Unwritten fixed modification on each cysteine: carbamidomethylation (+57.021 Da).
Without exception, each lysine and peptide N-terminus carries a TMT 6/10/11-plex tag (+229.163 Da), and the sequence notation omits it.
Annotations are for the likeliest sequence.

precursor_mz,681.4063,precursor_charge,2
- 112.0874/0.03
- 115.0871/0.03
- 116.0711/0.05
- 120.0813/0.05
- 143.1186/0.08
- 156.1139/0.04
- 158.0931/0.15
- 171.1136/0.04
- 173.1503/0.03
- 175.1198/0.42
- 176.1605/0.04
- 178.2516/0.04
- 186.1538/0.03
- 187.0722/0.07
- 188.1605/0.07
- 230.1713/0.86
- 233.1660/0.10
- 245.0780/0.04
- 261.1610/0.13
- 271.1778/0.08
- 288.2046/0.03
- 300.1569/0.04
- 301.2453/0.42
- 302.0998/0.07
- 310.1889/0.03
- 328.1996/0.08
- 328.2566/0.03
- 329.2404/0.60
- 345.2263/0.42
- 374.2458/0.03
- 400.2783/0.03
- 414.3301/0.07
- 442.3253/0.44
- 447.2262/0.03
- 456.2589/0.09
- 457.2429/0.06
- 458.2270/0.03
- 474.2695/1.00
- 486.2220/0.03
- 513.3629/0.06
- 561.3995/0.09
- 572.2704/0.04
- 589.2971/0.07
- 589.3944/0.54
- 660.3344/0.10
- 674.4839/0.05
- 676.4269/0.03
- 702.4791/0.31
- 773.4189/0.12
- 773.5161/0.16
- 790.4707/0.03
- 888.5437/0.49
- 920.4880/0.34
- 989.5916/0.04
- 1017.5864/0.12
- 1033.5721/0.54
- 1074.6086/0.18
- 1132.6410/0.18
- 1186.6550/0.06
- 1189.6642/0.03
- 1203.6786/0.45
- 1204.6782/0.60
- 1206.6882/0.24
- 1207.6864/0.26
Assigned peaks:
175.1198  y1 +R
288.2046  y2 +L
345.2263  y3 +G
474.2695  y4 +E
589.2971  y5 +D
660.3344  y6 +A
773.4189  y7 +I
920.4880  y8 +F
1033.5721  y9 +I
329.2404  b1 +V
442.3253  b2 +I
589.3944  b3 +F
702.4791  b4 +I
773.5161  b5 +A
888.5437  b6 +D
1017.5864  b7 +E
1074.6086  b8 +G
158.0931  y1-NH3
271.1778  y2-NH3
328.1996  y3-NH3
456.2589  y4-H2O
457.2429  y4-NH3
572.2704  y5-NH3
301.2453  a1
414.3301  a2
561.3995  a3
674.4839  a4
989.5916  a7
143.1186  GL-CO internal
171.1136  GL internal
187.0722  AD internal
233.1660  IF-CO internal
245.0780  DE internal
261.1610  IF internal
300.1569  IAD internal
302.0998  DEG internal
374.2458  IFI internal
447.2262  FIAD internal
112.0874  R-NH3 immonium
120.0813  F immonium
230.1713  intact tag
Best match: VIFIADEGLR
Confidence: confident
Next best: none
Modified residues: only the fixed ones | Explained intensity: 78% | Backbone bonds with an ion: 9 of 9 | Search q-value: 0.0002 | Organism: Desulfitobacterium hafniense | Observed mass: 1360.798 Da

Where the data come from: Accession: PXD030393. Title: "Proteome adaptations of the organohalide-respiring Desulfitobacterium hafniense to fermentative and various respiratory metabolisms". The sample analysed here came from Desulfitobacterium hafniense DCB-2. Sample details: strain: DCB-2; material: cells; extract: OFF-Gel peptide fraction; fraction: 02. Protease for the digest: trypsin. Fragmentation by HCD; spectra measured on Orbitrap Fusion Lumos.